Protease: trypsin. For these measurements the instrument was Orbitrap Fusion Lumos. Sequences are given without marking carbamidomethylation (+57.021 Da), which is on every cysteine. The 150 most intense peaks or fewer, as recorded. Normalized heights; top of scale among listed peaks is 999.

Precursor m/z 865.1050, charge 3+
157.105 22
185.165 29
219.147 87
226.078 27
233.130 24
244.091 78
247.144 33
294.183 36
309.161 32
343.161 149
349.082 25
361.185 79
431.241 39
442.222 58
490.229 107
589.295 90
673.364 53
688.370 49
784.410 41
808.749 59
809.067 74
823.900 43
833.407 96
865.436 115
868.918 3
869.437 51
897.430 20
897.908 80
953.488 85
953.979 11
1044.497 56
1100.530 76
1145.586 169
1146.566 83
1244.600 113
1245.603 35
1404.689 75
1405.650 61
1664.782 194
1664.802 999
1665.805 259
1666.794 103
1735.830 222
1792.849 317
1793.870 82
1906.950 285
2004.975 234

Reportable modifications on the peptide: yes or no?
None to report.

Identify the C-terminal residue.
Lysine, i.e. K.

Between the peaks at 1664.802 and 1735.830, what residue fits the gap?
The gap is 71.028, which matches alanine (A), residue mass 71.037.

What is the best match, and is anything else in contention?
FVNEVVIGAPYCVTEELLEHFK (high)

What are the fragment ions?
219.147 a2, 244.091 int. NE, 247.144 b2, 294.183 y2, 343.161 int. VNE, 361.185 b3, 431.241 y3, 490.229 b4, 589.295 b5, 673.364 y5, 688.370 b6, 784.410 b7-NH3, 823.900 y13-H2O^2, 953.488 y16^2, 1145.586 y9, 1404.689 y11, 1664.802 y13, 1665.805 y13 M+1, 1666.794 y13 M+2, 1735.830 y14, 1792.849 y15, 2004.975 y17